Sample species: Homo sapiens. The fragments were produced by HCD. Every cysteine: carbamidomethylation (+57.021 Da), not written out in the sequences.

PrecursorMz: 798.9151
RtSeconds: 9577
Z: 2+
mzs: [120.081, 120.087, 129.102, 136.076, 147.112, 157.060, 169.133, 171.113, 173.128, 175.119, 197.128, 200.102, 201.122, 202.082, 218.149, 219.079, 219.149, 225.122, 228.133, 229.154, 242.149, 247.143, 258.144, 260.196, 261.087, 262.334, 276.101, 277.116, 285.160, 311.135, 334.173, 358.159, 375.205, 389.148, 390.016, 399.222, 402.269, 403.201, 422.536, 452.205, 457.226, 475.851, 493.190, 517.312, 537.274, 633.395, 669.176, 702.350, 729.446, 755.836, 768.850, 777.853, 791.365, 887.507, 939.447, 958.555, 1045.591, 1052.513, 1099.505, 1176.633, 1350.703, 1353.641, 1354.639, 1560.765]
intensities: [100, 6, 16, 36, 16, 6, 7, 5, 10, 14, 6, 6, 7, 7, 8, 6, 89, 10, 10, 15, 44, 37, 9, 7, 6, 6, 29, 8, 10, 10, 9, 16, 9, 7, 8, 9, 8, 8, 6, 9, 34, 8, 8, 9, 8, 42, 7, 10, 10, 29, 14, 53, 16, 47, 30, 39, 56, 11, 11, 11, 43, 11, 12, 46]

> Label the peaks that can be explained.
y1+ +K (147.112), y2+ +A (218.149), y4+ +AL (402.269), y7+ +DVL (729.446), y9+ +SA (887.507), y10+ +A (958.555), y11+ +S (1045.591), y12+ +M (1176.633), y14+ +SS (1350.703), b2+ +FV (247.143), b3+ +S (334.173), y1-H2O+ (129.102), y2-NH3+ (201.122), b4-H2O+ (403.201), a2+ (219.149), internal SM (219.079), internal ADVL (399.222), Imm-F (120.081)

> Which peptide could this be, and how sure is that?
FVSSMSASADVLALAK
Certainty: 99%
Alternatives: -

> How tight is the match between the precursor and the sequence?
The mass error is -4.5 ppm, as the calculated m/z is 798.9187.

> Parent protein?
Putative cytochrome b-c1 complex subunit Rieske-like protein 1 (UQCRFS1P1, P0C7P4), residues 145 to 160 (other genes whose proteins hold it: 1).